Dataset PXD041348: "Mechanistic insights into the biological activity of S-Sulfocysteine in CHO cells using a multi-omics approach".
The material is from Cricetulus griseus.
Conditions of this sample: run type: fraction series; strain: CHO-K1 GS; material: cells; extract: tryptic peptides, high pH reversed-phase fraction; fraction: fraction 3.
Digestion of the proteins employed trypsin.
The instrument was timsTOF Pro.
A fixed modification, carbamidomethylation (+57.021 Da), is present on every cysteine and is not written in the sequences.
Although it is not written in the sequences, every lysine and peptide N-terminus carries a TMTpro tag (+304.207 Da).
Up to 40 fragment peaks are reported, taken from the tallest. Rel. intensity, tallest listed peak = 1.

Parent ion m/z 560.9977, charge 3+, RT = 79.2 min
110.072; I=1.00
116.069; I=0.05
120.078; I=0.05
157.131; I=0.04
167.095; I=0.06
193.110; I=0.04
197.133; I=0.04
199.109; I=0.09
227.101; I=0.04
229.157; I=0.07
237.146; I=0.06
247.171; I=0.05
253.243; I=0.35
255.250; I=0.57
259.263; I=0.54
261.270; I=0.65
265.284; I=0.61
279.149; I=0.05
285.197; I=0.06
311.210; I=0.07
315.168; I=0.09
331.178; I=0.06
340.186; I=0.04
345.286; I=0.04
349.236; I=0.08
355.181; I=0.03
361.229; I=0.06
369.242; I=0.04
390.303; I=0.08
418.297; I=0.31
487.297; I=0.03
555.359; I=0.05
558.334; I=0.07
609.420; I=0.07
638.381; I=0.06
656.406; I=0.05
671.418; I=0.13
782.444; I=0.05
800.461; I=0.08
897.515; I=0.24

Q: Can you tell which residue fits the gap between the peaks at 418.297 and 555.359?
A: Gap 137.062: histidine (H), residue mass 137.059.

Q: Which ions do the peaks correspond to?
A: y4 (487.297); y5 (558.334); y6 (671.418); y7 (800.461); y8 (897.515); b1 (418.297); b2 (555.359); b3 (656.406); y7-H2O (782.444); a1 (390.303); int(PEL) (340.186); imm. H (110.072)

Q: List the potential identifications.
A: LHTQPELAAQLR (prob. 99%)

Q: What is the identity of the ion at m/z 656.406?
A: m/z 656.406 corresponds to b3, i.e. the first 3 residues (LHT), charge 1+.